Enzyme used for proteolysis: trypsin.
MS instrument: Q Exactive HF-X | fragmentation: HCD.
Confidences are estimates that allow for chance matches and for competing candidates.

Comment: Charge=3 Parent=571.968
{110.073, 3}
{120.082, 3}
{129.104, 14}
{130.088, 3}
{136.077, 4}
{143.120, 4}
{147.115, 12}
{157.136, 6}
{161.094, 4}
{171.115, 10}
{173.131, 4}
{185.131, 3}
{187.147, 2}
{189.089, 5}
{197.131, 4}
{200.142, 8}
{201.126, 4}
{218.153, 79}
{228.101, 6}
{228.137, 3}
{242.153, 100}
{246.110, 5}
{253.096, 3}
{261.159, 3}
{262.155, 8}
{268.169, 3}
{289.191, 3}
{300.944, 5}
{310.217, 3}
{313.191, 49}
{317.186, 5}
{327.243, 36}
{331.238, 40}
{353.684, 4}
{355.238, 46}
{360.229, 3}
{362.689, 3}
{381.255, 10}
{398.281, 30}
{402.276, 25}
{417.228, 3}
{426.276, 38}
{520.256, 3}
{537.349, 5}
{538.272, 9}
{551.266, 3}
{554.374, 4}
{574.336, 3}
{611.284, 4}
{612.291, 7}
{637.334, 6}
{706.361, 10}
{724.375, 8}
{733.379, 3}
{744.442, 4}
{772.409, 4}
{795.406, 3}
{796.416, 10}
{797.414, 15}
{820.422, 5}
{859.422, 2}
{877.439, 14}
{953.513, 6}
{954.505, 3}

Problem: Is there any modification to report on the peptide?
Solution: The answer is no.

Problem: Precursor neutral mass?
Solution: It comes to 1712.882 Da, via (m/z − 1.00728) × 3.

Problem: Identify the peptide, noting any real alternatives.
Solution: HDLTAVSIGSSDELAAK (prob. 99%)

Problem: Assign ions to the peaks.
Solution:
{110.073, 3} [Imm-H]
{120.082, 3} [none]
{129.104, 14} [y1-18]
{130.088, 3} [y1-17]
{136.077, 4} [none]
{143.120, 4} [none]
{147.115, 12} [y1]
{157.136, 6} [none]
{161.094, 4} [none]
{171.115, 10} [none]
{173.131, 4} [none]
{185.131, 3} [none]
{187.147, 2} [none]
{189.089, 5} [none]
{197.131, 4} [none]
{200.142, 8} [y2-18]
{201.126, 4} [y2-17]
{218.153, 79} [y2]
{228.101, 6} [none]
{228.137, 3} [none]
{242.153, 100} [none]
{246.110, 5} [none]
{253.096, 3} [b2]
{261.159, 3} [none]
{262.155, 8} [none]
{268.169, 3} [none]
{289.191, 3} [y3]
{300.944, 5} [none]
{310.217, 3} [none]
{313.191, 49} [none]
{317.186, 5} [none]
{327.243, 36} [none]
{331.238, 40} [none]
{353.684, 4} [b7-18^2+]
{355.238, 46} [none]
{360.229, 3} [none]
{362.689, 3} [b7^2+]
{381.255, 10} [none]
{398.281, 30} [none]
{402.276, 25} [y4]
{417.228, 3} [none]
{426.276, 38} [none]
{520.256, 3} [b5-18]
{537.349, 5} [none]
{538.272, 9} [b5]
{551.266, 3} [none]
{554.374, 4} [none]
{574.336, 3} [none]
{611.284, 4} [none]
{612.291, 7} [none]
{637.334, 6} [b6]
{706.361, 10} [b7-18]
{724.375, 8} [b7]
{733.379, 3} [y7]
{744.442, 4} [none]
{772.409, 4} [none]
{795.406, 3} [none]
{796.416, 10} [none]
{797.414, 15} [none]
{820.422, 5} [y8]
{859.422, 2} [y9-18]
{877.439, 14} [y9]
{953.513, 6} [none]
{954.505, 3} [none]